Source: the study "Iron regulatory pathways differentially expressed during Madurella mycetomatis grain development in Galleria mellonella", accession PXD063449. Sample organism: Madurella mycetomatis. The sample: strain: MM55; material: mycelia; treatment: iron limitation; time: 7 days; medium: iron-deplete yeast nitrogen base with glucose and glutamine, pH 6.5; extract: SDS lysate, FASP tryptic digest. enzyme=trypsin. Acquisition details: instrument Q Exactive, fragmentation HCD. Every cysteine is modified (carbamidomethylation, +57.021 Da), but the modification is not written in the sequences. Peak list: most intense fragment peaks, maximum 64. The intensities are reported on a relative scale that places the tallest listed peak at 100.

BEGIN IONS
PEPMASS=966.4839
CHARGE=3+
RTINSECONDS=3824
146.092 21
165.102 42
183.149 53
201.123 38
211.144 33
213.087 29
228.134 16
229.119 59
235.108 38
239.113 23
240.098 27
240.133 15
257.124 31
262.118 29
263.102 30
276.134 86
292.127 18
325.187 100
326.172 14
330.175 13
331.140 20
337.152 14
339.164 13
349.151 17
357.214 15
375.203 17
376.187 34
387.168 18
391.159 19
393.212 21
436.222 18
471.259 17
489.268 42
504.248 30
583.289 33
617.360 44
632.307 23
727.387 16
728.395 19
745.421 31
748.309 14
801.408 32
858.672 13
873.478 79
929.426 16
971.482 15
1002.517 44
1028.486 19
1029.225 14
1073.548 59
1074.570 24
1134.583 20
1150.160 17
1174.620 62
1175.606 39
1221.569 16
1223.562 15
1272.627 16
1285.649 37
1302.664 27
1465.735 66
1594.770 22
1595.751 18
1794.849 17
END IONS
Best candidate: LDFQQPINFSLEYQTAEGAQKDQVK
ID confidence: 99%
Other contenders: n/a
Molecular formula: C129H197N33O43
Error: +1.9 ppm
From protein: threonine--tRNA ligase (MMYC01_204001, A0A175W5S0)
Neutral mass: 2896.430 Da
Order taken from the database: L1-D2, P6-I7, F9-L11, G18-A19, D22-K25
Annotation: 325.187 [int. PIN], 276.134 [int. FQ], 873.478 [y8], 1465.735 [y13], 1174.620 [y11], 1073.548 [y10], 229.119 [b2], 183.149 [int. PI-CO], 1002.517 [y9], 617.360 [y5], 489.268 [y4], 201.123 [a2], 235.108 [int. FS], 1285.649 [b11-H2O], 376.187 [b3], 211.144 [int. PI], 257.124 [int. QQ], 745.421 [y6], 504.248 [b4], 263.102 [int. DF], 262.118 [int. NF], 1302.664 [y12], 632.307 [b5], 1594.770 [y14], 331.140 [int. NFS-H2O], 391.159 [int. DFQ], 728.395 [y6-NH3], 1028.486 [y18^2], 1595.751 [b13], 292.127 [int. YQ], 471.259 [y4-H2O], 375.203 [int. INF], 349.151 [int. NFS], 228.134 [int. IN], 357.214 [y3-NH3], 971.482 [y17^2]